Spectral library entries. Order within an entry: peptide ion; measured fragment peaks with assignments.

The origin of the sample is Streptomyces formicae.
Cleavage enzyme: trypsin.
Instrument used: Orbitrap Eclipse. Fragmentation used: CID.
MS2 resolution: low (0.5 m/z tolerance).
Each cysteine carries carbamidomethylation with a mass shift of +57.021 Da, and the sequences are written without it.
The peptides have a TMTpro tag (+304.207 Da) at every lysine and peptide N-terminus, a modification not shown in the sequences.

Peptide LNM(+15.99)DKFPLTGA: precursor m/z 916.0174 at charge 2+
418.3   23 b1
458.3   20
605.4   11
613.8   26
655.4   47
673.4   25
679.4   10
687.5   168 b6 2+
730.5   31
760.4   29
778.5   15
781.3   26
783.7   11
788.9   10
792.5   120 b8 2+
793.0   29
794.4   57 b4
797.2   13
801.9   17
810.9   35
811.5   14
821.0   12
830.9   11
834.0   54
836.3   19
839.6   16
842.9   101 b9 2+
843.5   25
856.0   10
860.3   12
862.6   21
862.9   21
863.4   48
863.8   11
871.6   41
872.4   10
874.0   26
874.6   20
875.0   34
875.6   54
879.5   15
880.4   11
880.7   39
881.3   53
883.5   12
884.1   999
885.4   17
885.8   14
889.3   12
889.7   18
890.2   26
891.6   12
892.7   13
893.6   11
894.0   11
894.7   11
895.1   18
895.7   11
897.9   33
898.4   21
901.8   12
902.7   11
906.9   17
907.5   13
995.4   14
1037.7   79 y7
1050.8   31
1152.7   16
1226.7   20 b5
1271.6   13
1295.6   10
1299.7   10
1309.8   16
1373.8   80 b6
1384.7   11
1413.7   35 y10
1601.9   16
1607.0   16
1608.8   10
1609.9   10
1670.0   11
1670.9   45
1671.9   27
1672.9   35
1673.9   59
1675.0   26
1676.0   34
1677.0   28
Confidence in the match: 99%